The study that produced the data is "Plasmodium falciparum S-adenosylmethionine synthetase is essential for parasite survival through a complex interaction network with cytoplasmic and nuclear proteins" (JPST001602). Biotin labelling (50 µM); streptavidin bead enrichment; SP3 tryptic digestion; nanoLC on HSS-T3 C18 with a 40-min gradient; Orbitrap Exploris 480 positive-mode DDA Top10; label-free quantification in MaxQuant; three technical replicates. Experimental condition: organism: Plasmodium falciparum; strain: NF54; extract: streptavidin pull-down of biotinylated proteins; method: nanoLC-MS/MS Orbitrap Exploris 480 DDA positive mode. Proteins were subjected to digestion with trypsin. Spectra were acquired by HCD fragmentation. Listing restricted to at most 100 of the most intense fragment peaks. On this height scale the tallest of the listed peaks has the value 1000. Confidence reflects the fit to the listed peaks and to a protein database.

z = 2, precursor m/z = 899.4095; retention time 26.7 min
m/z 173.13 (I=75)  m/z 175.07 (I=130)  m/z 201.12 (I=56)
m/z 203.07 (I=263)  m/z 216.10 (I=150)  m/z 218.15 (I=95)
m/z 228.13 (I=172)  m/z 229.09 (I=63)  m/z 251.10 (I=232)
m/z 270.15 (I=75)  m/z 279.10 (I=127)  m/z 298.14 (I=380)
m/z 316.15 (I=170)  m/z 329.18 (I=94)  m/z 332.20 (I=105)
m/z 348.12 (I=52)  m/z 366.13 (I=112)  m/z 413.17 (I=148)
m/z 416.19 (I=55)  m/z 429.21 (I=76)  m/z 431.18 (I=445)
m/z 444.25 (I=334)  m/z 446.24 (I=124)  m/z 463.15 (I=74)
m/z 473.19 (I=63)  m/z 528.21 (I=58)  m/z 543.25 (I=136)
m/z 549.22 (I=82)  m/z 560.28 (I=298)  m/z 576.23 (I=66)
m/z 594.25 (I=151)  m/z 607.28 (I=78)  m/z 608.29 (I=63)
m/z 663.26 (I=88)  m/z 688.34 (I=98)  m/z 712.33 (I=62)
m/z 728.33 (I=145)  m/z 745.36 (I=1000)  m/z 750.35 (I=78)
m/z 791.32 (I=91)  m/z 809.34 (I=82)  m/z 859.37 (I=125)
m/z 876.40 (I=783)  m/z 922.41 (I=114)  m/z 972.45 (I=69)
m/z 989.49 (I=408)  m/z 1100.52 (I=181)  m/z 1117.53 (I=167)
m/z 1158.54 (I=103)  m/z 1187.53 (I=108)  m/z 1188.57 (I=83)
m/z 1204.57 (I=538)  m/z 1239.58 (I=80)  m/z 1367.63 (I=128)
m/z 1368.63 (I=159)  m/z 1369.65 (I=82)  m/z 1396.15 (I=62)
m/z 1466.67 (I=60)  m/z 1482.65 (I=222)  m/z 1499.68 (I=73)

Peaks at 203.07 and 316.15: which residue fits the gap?
Subtraction gives 113.08, which matches the residue mass of leucine or isoleucine (L/I) (113.08).

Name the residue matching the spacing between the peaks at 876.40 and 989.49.
The separation is 113.09, consistent with leucine or isoleucine (L/I) at residue mass 113.08.

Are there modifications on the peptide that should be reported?
No.

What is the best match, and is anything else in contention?
DSIDYSQLMGQNNNAK
Certainty: confident

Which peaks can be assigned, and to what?
745.36: y7, 876.40: y8, 1204.57: y11, 431.18: b4, 989.49: y9, 298.14: b3-H2O, 560.28: y5, 203.07: b2, 251.10: internal YS, 1482.65: y13, 1100.52: y10-NH3, 316.15: b3, 1117.53: y10, 1368.63: y12 13C, 594.25: b5, 216.10: internal SQ, 413.17: b4-H2O, 728.33: y7-NH3, 543.25: y5-NH3, 175.07: a2, 1367.63: y12, 279.10: internal DY, 859.37: y8-NH3, 446.24: y4, 922.41: b8, 366.13: internal DYS, 1187.53: y11-NH3, 332.20: y3, 688.34: y6, 218.15: y2, 329.18: internal SQL, 791.32: b7-H2O, 663.26: b6-H2O, 809.34: b7, 429.21: y4-NH3, 972.45: y9-NH3, 576.23: b5-H2O, 229.09: internal NN, 201.12: y2-NH3

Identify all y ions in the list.
y2, y3, y4, y5, y6, y7, y8, y9, y10, y11, y12 and y13.